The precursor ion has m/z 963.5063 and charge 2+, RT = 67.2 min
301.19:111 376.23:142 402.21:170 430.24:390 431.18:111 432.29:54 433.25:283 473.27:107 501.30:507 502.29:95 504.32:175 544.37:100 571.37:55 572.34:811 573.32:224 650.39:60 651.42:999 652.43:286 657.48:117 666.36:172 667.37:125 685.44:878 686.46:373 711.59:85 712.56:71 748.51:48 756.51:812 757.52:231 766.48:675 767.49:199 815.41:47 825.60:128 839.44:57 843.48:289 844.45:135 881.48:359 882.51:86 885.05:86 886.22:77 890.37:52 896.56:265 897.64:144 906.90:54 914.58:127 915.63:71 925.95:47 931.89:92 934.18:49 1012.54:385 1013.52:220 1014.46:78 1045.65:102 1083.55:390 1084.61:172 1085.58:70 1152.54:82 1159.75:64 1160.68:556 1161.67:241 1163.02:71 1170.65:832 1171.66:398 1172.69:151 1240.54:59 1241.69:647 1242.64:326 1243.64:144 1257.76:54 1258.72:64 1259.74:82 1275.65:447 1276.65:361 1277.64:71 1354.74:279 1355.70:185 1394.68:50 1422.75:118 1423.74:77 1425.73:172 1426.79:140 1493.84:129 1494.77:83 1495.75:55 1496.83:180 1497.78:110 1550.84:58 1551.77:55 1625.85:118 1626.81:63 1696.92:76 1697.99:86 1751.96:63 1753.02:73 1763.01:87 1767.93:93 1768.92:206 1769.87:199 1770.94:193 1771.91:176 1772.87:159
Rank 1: (tmt)-AEAALASAMDDFAGK(tmt) [0.99]
Mods: a TMT 6/10/11-plex tag on the N-terminus and a TMT 6/10/11-plex tag on K15
Molecular formula: C78[13C]8H138N18[15N]2O27S
Theoretical neutral mass: 1924.9970 Da
Mass error: +0.5 ppm
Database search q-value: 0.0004
Precursor neutral mass: 1924.998 Da
Annotated peaks:
* 301.19 = b1+
* 376.23 = y1+
* 402.21 = a2+
* 430.24 = b2+
* 431.18 = b2+ M+1
* 433.25 = y2+
* 473.27 = a3+
* 501.30 = b3+
* 502.29 = b3+ M+1
* 504.32 = y3+
* 544.37 = a4+
* 572.34 = b4+
* 573.32 = b4+ M+1
* 651.42 = y4+
* 652.43 = y4+ M+1
* 657.48 = a5+
* 685.44 = b5+
* 686.46 = b5+ M+1
* 748.51 = y5-H2O+
* 756.51 = b6+
* 757.52 = b6+ M+1
* 766.48 = y5+
* 767.49 = y5+ M+1
* 815.41 = a7+
* 843.48 = b7+
* 844.45 = b7+ M+1
* 881.48 = y6+
* 882.51 = y6+ M+1
* 896.56 = b8-H2O+
* 897.64 = b8-H2O+ M+1
* 914.58 = b8+
* 915.63 = b8+ M+1
* 1012.54 = y7+
* 1013.52 = y7+ M+1
* 1045.65 = b9+
* 1083.55 = y8+
* 1084.61 = y8+ M+1
* 1152.54 = y9-H2O+
* 1160.68 = b10+
* 1161.67 = b10+ M+1
* 1170.65 = y9+
* 1171.66 = y9+ M+1
* 1241.69 = y10+
* 1242.64 = y10+ M+1
* 1257.76 = b11-H2O+
* 1275.65 = b11+
* 1276.65 = b11+ M+1
* 1354.74 = y11+
* 1355.70 = y11+ M+1
* 1394.68 = a12+
* 1422.75 = b12+
* 1423.74 = b12+ M+1
* 1425.73 = y12+
* 1426.79 = y12+ M+1
* 1493.84 = b13+
* 1494.77 = b13+ M+1
* 1496.83 = y13+
* 1497.78 = y13+ M+1
* 1550.84 = b14+
* 1551.77 = b14+ M+1
* 1625.85 = y14+
* 1626.81 = y14+ M+1

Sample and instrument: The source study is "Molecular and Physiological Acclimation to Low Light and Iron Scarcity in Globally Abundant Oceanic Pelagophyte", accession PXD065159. The sample was sourced from Pelagomonas calceolata. Conditions of this sample: strain: CCMP1756; material: cells; medium: Aquil synthetic seawater; mixed conditions: iron replete, deplete and resupply at high and low light, day and night, plus pooled reference; fraction: 9. Protease for the digest: trypsin. For these measurements the instrument was LTQ Orbitrap Velos and fragmentation was done by CID. Fragment masses are of low resolution, good to about 0.5 m/z.